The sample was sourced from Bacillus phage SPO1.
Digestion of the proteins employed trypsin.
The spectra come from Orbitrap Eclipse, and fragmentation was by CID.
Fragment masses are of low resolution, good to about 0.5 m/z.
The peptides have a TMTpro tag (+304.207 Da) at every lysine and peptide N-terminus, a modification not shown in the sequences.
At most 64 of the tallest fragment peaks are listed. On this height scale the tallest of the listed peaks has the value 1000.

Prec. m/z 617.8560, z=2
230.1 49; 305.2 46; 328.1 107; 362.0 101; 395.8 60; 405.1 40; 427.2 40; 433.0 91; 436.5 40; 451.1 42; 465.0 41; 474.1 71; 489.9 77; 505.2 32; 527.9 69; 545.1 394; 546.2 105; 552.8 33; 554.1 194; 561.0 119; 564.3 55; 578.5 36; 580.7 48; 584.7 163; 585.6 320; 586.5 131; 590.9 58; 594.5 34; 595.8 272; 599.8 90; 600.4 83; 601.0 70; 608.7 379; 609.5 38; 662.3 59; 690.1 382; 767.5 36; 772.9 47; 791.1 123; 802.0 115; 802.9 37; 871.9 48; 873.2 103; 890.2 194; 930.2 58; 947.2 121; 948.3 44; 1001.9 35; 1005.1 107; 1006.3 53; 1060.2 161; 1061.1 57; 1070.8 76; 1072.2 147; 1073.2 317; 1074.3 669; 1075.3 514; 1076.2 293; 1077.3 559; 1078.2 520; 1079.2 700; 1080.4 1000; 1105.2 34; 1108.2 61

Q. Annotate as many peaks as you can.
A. 545.1 is y5 | 873.2 is y9 | 362.0 is b1 +G | 433.0 is b2 +A | 489.9 is b3 +G | 561.0 is b4 +A | 690.1 is b5 +E | 791.1 is b6 +T | 890.2 is b7 +V | 947.2 is b8 +G | 1060.2 is b9 +L | 405.1 is a2 | 608.7 is precursor-H2O++ | 546.2 is y5 M+1 | 948.3 is b8 M+1 | 1061.1 is b9 M+1

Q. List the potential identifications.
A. GAGAETVGLR (firm)

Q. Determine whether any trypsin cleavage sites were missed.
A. Count: 0.

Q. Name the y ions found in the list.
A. y5 and y9.

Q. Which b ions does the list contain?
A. b1, b2, b3, b4, b5, b6, b7, b8 and b9.